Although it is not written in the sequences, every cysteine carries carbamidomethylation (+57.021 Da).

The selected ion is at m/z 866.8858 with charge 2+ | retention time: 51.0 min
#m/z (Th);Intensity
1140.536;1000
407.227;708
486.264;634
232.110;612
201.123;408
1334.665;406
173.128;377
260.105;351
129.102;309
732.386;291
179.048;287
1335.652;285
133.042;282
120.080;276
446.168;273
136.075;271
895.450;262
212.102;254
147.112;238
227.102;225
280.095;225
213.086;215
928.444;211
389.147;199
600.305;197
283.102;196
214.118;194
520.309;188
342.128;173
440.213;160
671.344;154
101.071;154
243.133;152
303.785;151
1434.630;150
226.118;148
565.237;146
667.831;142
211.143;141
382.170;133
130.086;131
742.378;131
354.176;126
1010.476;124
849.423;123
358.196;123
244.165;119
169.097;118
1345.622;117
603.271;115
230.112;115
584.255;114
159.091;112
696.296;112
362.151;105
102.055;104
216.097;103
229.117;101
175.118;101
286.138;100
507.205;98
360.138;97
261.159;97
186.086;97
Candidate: CVEGFPDWAANPGNAK, 0.99
PTMs: only the fixed ones
Molecular formula: C76H109N21O24S
Precursor error: -6.0 ppm
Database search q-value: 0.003
Observed mass: 1731.757 Da
Peptide ends: one end was not made by the enzyme
Residues the ladder does not order: C1-V2, P6-W8, P12-A15
Identified fragments: 1140.54 y_11, 486.26 y_5, 232.11 a_2, 201.12 y_2-NH3, 260.11 b_2, 129.10 y_1-H2O, 133.04 a_1, 120.08 immonium F, 446.17 b_4, 147.11 y_1, 389.15 b_3, 600.31 y_6, 671.34 y_7, 130.09 y_1-NH3, 742.38 y_8, 354.18 internal AANP, 159.09 immonium W, 102.06 immonium E, 286.14 internal VEG

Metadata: Species: Actinia fragacea. Experimental condition: extract: SDT buffer protein extract, trypsin digest. Protease: trypsin. Spectra were recorded on Q Exactive HF using HCD fragmentation.